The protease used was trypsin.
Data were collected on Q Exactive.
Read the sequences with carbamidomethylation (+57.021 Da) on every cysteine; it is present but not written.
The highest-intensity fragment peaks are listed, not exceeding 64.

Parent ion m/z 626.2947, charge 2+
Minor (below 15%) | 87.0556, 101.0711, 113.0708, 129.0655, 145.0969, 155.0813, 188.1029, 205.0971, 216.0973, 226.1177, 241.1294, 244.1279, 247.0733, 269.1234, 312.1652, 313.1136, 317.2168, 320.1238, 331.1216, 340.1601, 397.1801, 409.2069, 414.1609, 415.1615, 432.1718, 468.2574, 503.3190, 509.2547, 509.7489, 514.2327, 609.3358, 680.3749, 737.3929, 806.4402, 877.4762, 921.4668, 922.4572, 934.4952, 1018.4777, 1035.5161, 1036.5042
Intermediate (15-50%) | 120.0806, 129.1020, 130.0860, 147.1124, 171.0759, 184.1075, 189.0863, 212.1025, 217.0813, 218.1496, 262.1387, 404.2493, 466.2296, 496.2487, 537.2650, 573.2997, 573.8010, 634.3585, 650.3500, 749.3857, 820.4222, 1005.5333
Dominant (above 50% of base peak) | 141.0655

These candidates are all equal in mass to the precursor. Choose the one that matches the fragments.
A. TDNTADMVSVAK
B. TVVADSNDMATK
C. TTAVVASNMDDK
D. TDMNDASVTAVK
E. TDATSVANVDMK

Chosen: A (TDNTADMVSVAK). Matched fragment ions of the b and y series: 13 for A, 2 for B, 2 for C, 4 for D and 3 for E.

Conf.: very strong, 99%
Fragment assignments: 147.1124 is y1; 129.1020 is y1-18; 820.4222 is y8; 749.3857 is y7; 217.0813 is b2; 404.2493 is y4; 130.0860 is y1-17; 189.0863 is a2; 218.1496 is y2; 634.3585 is y6; 1035.5161 is y10; 921.4668 is y9; 87.0556 is N immonium; 331.1216 is b3; 503.3190 is y5; 317.2168 is y3; 509.7489 is y10-17(2+); 313.1136 is b3-18; 414.1609 is b4-18; 432.1718 is b4; 1018.4777 is y10-17; 509.2547 is y10-18(2+)